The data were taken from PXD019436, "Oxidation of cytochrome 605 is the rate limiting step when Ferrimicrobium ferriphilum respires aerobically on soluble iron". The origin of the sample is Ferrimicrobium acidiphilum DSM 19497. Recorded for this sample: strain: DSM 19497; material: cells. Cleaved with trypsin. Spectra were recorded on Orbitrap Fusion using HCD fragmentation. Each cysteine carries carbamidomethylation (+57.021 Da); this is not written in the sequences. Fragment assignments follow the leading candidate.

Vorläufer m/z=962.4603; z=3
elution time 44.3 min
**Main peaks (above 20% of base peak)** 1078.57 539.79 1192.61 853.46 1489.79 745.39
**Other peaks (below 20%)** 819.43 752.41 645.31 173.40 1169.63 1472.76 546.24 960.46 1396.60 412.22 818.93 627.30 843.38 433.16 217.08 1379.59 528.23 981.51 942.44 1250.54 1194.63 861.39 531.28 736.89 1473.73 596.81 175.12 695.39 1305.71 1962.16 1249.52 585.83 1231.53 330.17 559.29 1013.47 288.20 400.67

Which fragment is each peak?
175.12 [y1 +R]; 288.20 [y2 +I]; 695.39 [y5 +PFY]; 752.41 [y6 +G]; 853.46 [y7 +T]; 981.51 [y8 +Q]; 1078.57 [y9 +P]; 539.79 [y9^2]; 1192.61 [y10 +N]; 596.81 [y10^2]; 1305.71 [y11 +L]; 1489.79 [y13 +PS]; 745.39 [y13^2]; 818.93 [y14^2 +F]; 217.08 [b2 +SE]; 433.16 [b4 +TD]; 546.24 [b5 +L]; 645.31 [b6 +V]; 861.39 [b8 +SE]; 960.46 [b9 +V]; 1249.52 [b11 +CE]; 1396.60 [b12 +F]; 531.28 [y9-NH3^2]; 1472.76 [y13-NH3]; 736.89 [y13-NH3^2]; 528.23 [b5-H2O]; 627.30 [b6-H2O]; 843.38 [b8-H2O]; 942.44 [b9-H2O]; 1231.53 [b11-H2O]; 330.17 [internal TDL]; 412.22 [internal PSLN]; 819.43 [y14^2+i]

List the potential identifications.
  SETDLVSEVCEFPSLNPQTGPFYIR | confident

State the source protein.
Acetamidase/formamidase family protein (FEAC_17800, A0A0D8FTY4), residues 48 to 72.

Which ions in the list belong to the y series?
y1, y2, y5, y6, y7, y8, y9, y10, y11, y13 and y14.